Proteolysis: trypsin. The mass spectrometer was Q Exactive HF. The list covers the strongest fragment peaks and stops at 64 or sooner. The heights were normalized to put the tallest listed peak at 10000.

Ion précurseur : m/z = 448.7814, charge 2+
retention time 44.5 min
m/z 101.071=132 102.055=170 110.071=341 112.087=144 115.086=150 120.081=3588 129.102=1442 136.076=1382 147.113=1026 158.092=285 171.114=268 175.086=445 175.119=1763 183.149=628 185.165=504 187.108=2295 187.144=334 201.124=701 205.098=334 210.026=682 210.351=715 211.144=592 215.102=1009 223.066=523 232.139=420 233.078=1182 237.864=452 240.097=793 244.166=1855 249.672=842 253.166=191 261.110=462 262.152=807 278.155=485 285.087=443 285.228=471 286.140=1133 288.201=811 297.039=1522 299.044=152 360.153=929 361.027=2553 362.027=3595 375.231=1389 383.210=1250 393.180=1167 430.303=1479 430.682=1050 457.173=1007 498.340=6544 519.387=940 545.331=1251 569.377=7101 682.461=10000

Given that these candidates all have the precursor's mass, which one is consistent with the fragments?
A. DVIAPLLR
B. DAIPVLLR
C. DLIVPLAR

The answer is DVIAPLLR, option A. Matches (b and y ions) = 7 for A, 2 for B and 1 for C.

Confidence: high
Annotated peaks: 112.09 -> Imm-R-17; 158.09 -> y1-17; 175.12 -> y1; 183.15 -> int PL-28; 187.11 -> a2; 211.14 -> int PL; 215.10 -> b2; 249.67 -> y4^2; 288.20 -> y2; 498.34 -> y4; 569.38 -> y5; 682.46 -> y6